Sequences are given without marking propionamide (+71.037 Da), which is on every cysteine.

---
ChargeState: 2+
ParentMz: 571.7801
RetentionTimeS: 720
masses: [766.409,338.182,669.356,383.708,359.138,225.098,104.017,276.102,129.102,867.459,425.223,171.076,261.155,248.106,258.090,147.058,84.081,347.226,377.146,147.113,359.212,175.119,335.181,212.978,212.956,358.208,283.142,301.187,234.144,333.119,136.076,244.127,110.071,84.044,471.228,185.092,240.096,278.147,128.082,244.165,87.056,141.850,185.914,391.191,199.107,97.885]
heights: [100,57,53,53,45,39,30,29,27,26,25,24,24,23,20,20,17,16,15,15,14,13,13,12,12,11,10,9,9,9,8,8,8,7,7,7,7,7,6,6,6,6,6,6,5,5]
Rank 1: CTTPPPSSGPK (high, 99%)
Elemental formula: C48H79N13O17S
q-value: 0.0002
From protein: Plasminogen (PLG, P06868)
Protein positions: 269-279
Taxon: Bos taurus
Order taken from the database: C1-T2, P5-S8
Fragment assignments:
y8	766.409
y7	669.356
y8(2+)	383.708
b3-18	359.138
b2	276.102
y1-18	129.102
y9	867.459
y9-18(2+)	425.223
a2	248.106
b2-18	258.090
a1	147.058
immonium K-17	84.081
b3	377.146
y1	147.113
y7(2+)	335.181
y3	301.187
internal PS	185.092
y2	244.165
internal TP	199.107

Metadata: Sampled organism(s): Bos taurus. Enzymatic digestion was performed using trypsin. Mass spectrometer used: Q Exactive HF.